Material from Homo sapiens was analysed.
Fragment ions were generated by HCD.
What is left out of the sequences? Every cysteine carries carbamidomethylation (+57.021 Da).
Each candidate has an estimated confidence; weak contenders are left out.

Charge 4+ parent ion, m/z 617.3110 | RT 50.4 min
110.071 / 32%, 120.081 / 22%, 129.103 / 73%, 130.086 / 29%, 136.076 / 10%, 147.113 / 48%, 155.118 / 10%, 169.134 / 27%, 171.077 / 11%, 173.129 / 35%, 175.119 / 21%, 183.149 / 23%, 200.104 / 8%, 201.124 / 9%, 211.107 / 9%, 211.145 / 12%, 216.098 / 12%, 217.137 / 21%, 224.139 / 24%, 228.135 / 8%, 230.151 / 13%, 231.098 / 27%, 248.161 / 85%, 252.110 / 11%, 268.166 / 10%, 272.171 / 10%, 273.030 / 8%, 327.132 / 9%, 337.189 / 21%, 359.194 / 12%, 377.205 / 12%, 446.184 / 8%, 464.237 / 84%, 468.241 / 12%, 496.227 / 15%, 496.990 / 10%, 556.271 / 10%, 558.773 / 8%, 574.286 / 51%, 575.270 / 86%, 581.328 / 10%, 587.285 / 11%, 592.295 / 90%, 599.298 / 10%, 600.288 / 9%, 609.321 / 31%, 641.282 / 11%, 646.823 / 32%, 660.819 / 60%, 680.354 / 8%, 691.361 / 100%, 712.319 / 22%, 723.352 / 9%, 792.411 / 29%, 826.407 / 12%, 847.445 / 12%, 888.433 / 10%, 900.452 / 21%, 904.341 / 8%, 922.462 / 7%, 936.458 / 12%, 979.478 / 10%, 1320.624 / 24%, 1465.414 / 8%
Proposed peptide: LMNHLAGQNHGFPLGSTVQSETK - very high
Chemical formula: C106H168N32O34S | Precursor error: +1.1 ppm | Matched intensity: 76% | Species: Homo sapiens
Peak labels:
110.071 / 32% = Imm-H, 120.081 / 22% = Imm-F, 129.103 / 73% = y1-H2O, 130.086 / 29% = y1-NH3, 136.076 / 10% = unassigned, 147.113 / 48% = y1, 155.118 / 10% = unassigned, 169.134 / 27% = unassigned, 171.077 / 11% = unassigned, 173.129 / 35% = int. TV-CO, 175.119 / 21% = unassigned, 183.149 / 23% = int. PL-CO, 200.104 / 8% = unassigned, 201.124 / 9% = int. TV, 211.107 / 9% = unassigned, 211.145 / 12% = int. PL, 216.098 / 12% = int. QS, 217.137 / 21% = a2, 224.139 / 24% = unassigned, 228.135 / 8% = int. VQ, 230.151 / 13% = y2-H2O, 231.098 / 27% = int. ET, 248.161 / 85% = y2, 252.110 / 11% = int. NH, 268.166 / 10% = int. PLG, 272.171 / 10% = unassigned, 273.030 / 8% = unassigned, 327.132 / 9% = unassigned, 337.189 / 21% = unassigned, 359.194 / 12% = y3-H2O, 377.205 / 12% = y3, 446.184 / 8% = unassigned, 464.237 / 84% = y4, 468.241 / 12% = a4, 496.227 / 15% = b4, 496.990 / 10% = unassigned, 556.271 / 10% = unassigned, 558.773 / 8% = b10 2+, 574.286 / 51% = y5-H2O, 575.270 / 86% = y5-NH3, 581.328 / 10% = a5, 587.285 / 11% = b11 2+, 592.295 / 90% = y5, 599.298 / 10% = unassigned, 600.288 / 9% = unassigned, 609.321 / 31% = b5, 641.282 / 11% = unassigned, 646.823 / 32% = unassigned, 660.819 / 60% = b12 2+, 680.354 / 8% = b6, 691.361 / 100% = y6, 712.319 / 22% = unassigned, 723.352 / 9% = unassigned, 792.411 / 29% = y7, 826.407 / 12% = unassigned, 847.445 / 12% = unassigned, 888.433 / 10% = b17 2+, 900.452 / 21% = unassigned, 904.341 / 8% = unassigned, 922.462 / 7% = unassigned, 936.458 / 12% = y9, 979.478 / 10% = b9, 1320.624 / 24% = b12, 1465.414 / 8% = unassigned